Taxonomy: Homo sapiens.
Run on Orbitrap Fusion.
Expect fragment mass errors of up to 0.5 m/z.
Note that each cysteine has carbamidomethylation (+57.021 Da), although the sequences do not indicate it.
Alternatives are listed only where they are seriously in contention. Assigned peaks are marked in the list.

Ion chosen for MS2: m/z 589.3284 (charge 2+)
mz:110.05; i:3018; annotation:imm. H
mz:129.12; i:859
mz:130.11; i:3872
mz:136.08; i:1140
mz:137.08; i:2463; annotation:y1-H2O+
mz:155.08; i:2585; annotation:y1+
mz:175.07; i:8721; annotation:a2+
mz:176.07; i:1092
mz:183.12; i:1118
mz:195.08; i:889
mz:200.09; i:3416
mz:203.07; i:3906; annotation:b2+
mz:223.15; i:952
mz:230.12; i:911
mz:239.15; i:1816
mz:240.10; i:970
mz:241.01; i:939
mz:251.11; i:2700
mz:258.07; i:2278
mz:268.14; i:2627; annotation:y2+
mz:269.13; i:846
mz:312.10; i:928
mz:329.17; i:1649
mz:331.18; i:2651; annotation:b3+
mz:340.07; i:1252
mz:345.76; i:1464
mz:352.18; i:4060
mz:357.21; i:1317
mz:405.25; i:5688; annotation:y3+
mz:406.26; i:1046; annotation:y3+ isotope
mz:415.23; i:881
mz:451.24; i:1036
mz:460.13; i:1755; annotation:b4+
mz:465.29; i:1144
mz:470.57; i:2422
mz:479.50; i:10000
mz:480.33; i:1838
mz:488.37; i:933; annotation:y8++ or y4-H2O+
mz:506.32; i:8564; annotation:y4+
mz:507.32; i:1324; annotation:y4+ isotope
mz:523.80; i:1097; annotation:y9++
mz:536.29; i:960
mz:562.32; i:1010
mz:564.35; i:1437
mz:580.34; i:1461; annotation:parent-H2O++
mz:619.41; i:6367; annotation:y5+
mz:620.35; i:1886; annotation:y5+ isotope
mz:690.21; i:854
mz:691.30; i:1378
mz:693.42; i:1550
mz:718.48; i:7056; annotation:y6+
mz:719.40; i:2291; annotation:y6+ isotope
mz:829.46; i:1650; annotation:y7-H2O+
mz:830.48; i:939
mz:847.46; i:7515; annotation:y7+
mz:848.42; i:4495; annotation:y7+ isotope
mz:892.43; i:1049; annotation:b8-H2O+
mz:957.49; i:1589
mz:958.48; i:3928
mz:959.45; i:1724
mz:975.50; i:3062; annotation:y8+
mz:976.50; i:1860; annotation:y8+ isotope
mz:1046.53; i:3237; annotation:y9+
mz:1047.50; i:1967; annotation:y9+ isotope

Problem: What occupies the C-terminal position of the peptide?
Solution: Lysine [K].

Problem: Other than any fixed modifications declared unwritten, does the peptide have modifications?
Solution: Yes, it bears a heavy SILAC label on K10.

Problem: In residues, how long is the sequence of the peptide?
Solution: 10 residues.

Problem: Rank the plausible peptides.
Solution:
#1 MAQEVLTHLK[Label:13C(6)15N(2)] - almost certain

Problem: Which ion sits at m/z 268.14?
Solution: Assignment for m/z 268.14: y2+, i.e. the last 2 residues (LK), charge 1+.

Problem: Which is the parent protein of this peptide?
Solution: Exportin-1 (XPO1, O14980), residues 45 to 54.

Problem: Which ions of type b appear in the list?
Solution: b2, b3 and b4.

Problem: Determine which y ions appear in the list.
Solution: y1, y2, y3, y4, y5, y6, y7, y8 and y9.